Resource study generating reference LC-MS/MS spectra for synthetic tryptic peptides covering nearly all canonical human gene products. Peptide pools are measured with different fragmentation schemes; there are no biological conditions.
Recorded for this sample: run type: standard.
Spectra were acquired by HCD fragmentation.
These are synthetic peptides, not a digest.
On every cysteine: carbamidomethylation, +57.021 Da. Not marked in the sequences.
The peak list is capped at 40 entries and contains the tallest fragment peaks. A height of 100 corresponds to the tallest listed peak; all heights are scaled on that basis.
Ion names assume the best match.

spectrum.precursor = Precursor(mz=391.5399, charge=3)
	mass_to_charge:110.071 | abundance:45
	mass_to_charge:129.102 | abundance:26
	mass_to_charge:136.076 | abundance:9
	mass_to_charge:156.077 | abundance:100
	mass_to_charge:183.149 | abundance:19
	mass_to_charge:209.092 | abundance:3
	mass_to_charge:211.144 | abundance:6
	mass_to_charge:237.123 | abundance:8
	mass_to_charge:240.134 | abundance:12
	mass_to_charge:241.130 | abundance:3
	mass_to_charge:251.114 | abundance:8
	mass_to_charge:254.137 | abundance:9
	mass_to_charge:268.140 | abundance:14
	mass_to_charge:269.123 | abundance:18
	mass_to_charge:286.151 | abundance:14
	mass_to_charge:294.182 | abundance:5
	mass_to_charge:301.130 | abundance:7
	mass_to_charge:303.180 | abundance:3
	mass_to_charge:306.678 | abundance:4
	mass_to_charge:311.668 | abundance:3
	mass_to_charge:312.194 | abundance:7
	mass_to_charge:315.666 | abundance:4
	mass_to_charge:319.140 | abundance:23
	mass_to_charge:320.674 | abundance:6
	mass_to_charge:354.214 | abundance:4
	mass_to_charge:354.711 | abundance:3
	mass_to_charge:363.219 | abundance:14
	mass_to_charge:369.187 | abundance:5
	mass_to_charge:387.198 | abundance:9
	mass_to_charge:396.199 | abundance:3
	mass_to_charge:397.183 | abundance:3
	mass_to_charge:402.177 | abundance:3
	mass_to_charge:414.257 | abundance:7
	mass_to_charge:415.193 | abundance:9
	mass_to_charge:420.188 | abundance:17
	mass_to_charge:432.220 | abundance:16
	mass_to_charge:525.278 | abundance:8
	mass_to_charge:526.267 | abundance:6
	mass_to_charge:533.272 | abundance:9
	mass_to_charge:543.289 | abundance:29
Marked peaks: y(1) = 156.077 | y(2) = 319.140 | y(3) = 420.188 | y(4) = 533.272 | y(5)^2+ = 315.666 | b(2) = 286.151 | b(3) = 415.193 | b(4) = 543.289 | b(5)^2+ = 320.674 | y(2)-H2O = 301.130 | y(3)-H2O = 402.177 | b(2)-H2O = 268.140 | b(2)-NH3 = 269.123 | b(3)-H2O = 397.183 | b(4)-H2O = 525.278 | b(4)-NH3 = 526.267 | b(5)-H2O^2+ = 311.668 | a(3) = 387.198 | int. PI-CO = 183.149 | int. PI = 211.144 | int. PIT-H2O = 294.182 | int. PIT = 312.194 | H immonium = 110.071 | Y immonium = 136.076
Shortlist:
1) EREKPITYH (0.99)
PTMs: none | Molecular formula: C52H81N15O16 | Matched intensity: 75% | Cleavages seen: 7 of 8